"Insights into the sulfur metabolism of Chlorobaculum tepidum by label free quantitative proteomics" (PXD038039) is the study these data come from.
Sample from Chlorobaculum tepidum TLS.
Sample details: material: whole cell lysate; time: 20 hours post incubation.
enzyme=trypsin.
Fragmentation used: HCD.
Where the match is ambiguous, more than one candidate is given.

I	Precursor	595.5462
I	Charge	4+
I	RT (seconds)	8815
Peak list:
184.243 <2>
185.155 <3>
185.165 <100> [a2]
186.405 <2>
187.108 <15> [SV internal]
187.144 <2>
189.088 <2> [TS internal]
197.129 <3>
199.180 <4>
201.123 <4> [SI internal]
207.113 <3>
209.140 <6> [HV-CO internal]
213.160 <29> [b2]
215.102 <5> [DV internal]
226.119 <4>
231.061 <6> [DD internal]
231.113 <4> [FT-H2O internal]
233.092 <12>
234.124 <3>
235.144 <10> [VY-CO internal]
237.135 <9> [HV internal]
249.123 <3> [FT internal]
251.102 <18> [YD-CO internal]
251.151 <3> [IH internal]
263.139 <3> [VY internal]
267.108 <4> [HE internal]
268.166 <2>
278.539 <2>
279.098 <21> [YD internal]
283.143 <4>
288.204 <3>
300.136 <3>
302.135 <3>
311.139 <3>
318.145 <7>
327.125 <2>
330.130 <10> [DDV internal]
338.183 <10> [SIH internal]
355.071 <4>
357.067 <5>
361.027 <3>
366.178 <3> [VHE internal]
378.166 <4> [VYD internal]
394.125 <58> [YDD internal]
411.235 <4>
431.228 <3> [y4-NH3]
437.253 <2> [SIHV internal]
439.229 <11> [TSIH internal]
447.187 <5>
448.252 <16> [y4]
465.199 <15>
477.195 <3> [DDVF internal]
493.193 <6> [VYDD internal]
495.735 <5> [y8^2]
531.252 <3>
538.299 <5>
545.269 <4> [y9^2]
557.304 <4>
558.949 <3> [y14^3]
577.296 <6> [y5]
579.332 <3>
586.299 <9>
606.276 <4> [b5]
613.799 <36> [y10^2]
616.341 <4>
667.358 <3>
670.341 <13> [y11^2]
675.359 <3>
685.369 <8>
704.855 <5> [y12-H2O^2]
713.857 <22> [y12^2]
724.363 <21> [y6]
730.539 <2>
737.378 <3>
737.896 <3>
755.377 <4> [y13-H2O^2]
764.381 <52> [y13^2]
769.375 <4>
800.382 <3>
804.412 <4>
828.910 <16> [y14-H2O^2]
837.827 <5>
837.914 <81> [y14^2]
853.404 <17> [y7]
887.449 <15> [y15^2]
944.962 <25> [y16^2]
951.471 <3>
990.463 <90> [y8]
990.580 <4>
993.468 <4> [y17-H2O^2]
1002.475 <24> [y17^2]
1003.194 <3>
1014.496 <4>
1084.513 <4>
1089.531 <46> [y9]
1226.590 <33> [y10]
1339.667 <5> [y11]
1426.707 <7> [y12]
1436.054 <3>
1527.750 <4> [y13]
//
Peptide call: LVYDDVFTSIHVHEFESSVR
Confidence: 99%
Runners-up: none in contention
Modifications: none; Calculated mass: 2378.1543 Da; Share of listed intensity explained: 83%; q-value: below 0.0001; Species: Chlorobaculum tepidum